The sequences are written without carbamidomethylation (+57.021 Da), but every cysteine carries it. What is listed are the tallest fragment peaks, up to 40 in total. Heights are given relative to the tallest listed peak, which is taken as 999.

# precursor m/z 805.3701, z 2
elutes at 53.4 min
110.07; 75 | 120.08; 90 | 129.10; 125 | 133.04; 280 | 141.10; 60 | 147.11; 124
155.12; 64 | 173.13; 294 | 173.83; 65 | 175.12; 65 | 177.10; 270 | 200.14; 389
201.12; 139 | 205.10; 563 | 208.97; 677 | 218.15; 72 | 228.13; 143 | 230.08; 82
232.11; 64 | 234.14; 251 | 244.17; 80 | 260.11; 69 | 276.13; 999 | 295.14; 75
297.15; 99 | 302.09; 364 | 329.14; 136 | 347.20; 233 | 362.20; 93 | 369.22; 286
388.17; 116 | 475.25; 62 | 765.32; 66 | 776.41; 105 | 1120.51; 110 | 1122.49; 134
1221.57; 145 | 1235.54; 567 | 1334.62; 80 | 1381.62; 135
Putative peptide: GFAVDDNDSTIQEAK - 99%
Modified residues: none | Formula: C67H104N18O28 | Calculated mass: 1608.7267 Da | Precursor mass error: -0.7 ppm | Explained intensity: 52% | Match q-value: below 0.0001 | Neutral mass: 1608.726 Da | Order taken from the database: G1-F2, D6-D8, S9-I11
What each peak is: {"F immonium": 120.08, "y1-H2O": 129.10, "y1": 147.11, "a2": 177.10, "y2-H2O": 200.14, "y2-NH3": 201.12, "b2": 205.10, "y2": 218.15, "b3": 276.13, "int(QEA)": 329.14, "y3": 347.20, "y4": 475.25, "y7": 776.41, "y10": 1120.51, "y11": 1235.54, "y12": 1334.62}

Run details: Species: Arabidopsis thaliana. Conditions of this sample: strain: Columbia-0; genotype: wild type. Protease: trypsin. Mass spectrometer: Q Exactive HF. Fragmentation method: HCD.